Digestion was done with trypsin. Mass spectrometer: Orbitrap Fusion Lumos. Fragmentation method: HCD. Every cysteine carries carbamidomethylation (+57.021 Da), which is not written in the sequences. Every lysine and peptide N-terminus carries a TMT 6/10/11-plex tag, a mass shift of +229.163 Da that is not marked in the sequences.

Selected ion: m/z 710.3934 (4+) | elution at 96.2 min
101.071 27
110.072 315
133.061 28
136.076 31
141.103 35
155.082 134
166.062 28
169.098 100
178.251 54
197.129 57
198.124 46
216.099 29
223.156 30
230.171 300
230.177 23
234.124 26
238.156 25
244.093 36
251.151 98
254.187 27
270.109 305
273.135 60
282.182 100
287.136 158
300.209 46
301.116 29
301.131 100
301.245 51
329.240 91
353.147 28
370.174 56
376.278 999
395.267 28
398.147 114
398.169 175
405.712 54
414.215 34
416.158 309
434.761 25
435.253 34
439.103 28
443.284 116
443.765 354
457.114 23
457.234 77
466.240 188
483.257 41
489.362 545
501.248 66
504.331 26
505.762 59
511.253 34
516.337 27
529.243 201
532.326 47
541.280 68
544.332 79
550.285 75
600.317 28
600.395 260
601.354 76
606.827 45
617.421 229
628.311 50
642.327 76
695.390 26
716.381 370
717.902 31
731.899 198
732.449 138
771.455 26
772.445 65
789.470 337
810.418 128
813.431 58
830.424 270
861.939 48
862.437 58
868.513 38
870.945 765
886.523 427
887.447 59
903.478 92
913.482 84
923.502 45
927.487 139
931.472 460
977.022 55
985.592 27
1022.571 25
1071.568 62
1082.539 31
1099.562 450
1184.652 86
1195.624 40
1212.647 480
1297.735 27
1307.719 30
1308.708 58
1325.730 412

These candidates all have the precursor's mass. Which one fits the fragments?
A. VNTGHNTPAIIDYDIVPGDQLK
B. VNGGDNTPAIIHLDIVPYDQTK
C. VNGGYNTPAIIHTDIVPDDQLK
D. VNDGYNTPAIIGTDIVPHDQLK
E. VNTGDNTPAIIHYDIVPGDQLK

Selected: E, VNTGDNTPAIIHYDIVPGDQLK. b and y ions matched to peaks: 17 for A, 5 for B, 6 for C, 7 for D and 23 for E.

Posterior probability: 99%
Peaks accounted for:
- 376.278: y1
- 489.362: y2
- 617.421: y3
- 732.449: y4
- 789.470: y5
- 886.523: y6
- 443.765: y6^2+
- 985.592: y7
- 329.240: b1
- 443.284: b2
- 544.332: b3
- 601.354: b4
- 716.381: b5
- 830.424: b6
- 931.472: b7
- 1099.562: b9
- 1212.647: b10
- 1325.730: b11
- 731.899: b12^2+
- 813.431: b13^2+
- 870.945: b14^2+
- 927.487: b15^2+
- 977.022: b16^2+
- 600.395: y3-NH3
- 771.455: y5-H2O
- 772.445: y5-NH3
- 868.513: y6-H2O
- 434.761: y6-H2O^2+
- 435.253: y6-NH3^2+
- 1082.539: b9-NH3
- 1195.624: b10-NH3
- 1307.719: b11-H2O
- 1308.708: b11-NH3
- 861.939: b14-H2O^2+
- 862.437: b14-NH3^2+
- 301.245: a1
- 516.337: a3
- 903.478: a7
- 1071.568: a9
- 1184.652: a10
- 1297.735: a11
- 141.103: internal PA-CO
- 155.082: internal PG
- 169.098: internal PA
- 197.129: internal VP
- 216.099: internal NT
- 223.156: internal IH-CO
- 244.093: internal DQ
- 251.151: internal IH
- 270.109: internal PGD
- 273.135: internal HY-CO
- 282.182: internal PAI
- 301.116: internal GDQ
- 301.131: internal HY
- 395.267: internal PAII
- 398.169: internal PGDQ
- 414.215: internal IHY
- 416.158: internal HYD
- 511.253: internal PGDQL
- 529.243: internal IHYD
- 532.326: internal PAIIH
- 695.390: internal PAIIHY
- 101.071: Imm-Q
- 110.072: Imm-H
- 136.076: Imm-Y
- 230.171: cleaved tag